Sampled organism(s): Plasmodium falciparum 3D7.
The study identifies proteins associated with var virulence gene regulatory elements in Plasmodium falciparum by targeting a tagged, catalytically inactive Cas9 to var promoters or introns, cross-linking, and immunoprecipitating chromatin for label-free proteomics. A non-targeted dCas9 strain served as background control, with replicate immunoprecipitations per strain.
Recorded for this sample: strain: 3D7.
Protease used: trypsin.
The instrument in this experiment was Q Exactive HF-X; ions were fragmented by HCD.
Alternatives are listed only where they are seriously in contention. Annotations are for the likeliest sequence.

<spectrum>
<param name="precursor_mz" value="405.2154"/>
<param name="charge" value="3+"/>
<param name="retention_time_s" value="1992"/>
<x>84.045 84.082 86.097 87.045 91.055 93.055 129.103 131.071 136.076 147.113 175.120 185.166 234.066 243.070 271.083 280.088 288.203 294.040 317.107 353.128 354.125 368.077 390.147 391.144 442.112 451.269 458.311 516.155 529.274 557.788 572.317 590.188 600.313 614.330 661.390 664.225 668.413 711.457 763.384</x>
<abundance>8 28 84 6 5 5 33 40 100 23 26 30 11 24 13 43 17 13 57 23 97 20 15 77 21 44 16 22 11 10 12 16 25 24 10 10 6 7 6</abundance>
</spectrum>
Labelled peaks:
| m/z | ion |
|---|---|
| 86.10 | imm. L/I |
| 136.08 | imm. Y |
| 175.12 | y1 |
| 288.20 | y2 |
| 451.27 | y3 |
| 529.27 | b5 |
| 557.79 | y9²⁺ |
| 572.32 | a6 |
| 600.31 | b6 |
| 614.33 | y4 |
| 763.38 | b7 |
Putative IDs: {"VDRSAAYYLR": "secure, 99%"}
Error: -0.6 ppm | Matched intensity: 34% | Bond coverage: 6 of 9 | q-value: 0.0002 | Source protein: S-adenosylmethionine synthase (PF3D7_0922200, Q7K6A4) | Position in protein: 286-295 | Protein's organism: Plasmodium falciparum | Neutral mass: 1212.624 Da